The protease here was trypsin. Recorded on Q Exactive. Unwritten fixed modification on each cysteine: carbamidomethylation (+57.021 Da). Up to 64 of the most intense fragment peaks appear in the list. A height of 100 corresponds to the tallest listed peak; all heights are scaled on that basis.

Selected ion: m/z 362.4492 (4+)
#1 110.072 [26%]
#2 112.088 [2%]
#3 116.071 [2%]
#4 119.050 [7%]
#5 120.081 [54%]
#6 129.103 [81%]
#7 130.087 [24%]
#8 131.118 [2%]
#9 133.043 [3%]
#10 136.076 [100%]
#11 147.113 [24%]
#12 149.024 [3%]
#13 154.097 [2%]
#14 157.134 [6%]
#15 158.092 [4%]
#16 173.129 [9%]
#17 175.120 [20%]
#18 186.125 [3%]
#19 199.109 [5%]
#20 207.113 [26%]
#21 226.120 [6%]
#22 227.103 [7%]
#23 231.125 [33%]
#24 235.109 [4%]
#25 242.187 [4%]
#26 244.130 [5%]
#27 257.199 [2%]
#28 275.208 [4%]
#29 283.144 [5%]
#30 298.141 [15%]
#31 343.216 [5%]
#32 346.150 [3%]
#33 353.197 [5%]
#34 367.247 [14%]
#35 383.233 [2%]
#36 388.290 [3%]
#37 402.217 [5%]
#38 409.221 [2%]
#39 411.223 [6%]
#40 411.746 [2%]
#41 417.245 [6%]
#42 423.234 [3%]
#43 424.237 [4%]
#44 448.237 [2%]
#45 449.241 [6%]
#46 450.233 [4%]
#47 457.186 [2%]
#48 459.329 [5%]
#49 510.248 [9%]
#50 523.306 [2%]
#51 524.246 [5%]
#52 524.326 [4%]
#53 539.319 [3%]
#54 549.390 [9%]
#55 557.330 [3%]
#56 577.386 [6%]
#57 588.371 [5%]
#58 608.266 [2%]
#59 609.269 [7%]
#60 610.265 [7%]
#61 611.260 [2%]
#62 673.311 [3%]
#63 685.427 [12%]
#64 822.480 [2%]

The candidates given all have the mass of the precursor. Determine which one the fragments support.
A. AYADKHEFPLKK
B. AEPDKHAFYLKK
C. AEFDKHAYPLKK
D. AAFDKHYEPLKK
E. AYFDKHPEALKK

Option E, AYFDKHPEALKK.

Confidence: secure, 99%
Labelled peaks:
147.11  y1 +K
275.21  y2 +K
388.29  y3 +L
459.33  y4 +A
588.37  y5 +E
685.43  y6 +P
343.22  y6^2
822.48  y7 +H
411.75  y7^2
235.11  b2 +AY
129.10  y1-H2O
130.09  y1-NH3
257.20  y2-H2O
608.27  b5-NH3
207.11  a2
199.11  internal PE-CO
227.10  internal PE
242.19  internal LK
244.13  internal DK
298.14  internal PEA
411.22  internal PEAL
539.32  internal PEALK
110.07  imm(H)
120.08  imm(F)
136.08  imm(Y)